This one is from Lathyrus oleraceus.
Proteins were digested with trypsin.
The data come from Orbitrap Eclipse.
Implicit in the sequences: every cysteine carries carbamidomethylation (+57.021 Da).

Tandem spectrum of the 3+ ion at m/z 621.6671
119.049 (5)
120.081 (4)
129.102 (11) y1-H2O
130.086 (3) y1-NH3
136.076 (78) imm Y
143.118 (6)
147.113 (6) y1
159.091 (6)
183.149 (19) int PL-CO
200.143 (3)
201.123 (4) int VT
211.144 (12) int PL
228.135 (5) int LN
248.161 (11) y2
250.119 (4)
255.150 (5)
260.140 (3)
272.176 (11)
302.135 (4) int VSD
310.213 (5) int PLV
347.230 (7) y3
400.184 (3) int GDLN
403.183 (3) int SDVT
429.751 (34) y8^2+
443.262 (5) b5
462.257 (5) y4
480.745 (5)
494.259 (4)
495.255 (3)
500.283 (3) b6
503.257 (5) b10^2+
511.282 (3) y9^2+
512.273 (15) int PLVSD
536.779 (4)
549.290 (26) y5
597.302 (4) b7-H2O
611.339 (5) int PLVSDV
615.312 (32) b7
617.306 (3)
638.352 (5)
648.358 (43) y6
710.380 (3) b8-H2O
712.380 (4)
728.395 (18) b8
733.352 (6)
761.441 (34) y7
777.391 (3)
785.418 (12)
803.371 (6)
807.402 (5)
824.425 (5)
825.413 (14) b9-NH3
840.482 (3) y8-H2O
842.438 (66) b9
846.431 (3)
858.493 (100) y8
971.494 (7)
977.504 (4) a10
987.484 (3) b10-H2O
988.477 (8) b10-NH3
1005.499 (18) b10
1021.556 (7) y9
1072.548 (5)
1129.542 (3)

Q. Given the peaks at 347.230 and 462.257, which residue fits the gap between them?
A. The match is aspartate (D): gap 115.027, residue mass 115.027.

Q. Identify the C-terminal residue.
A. Residue: lysine (K).

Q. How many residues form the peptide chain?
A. The peptide has 18 residues.

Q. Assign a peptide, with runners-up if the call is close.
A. KSGGLGDLNYPLVSDVTK
Probability correct: 99%
Not ruled out: -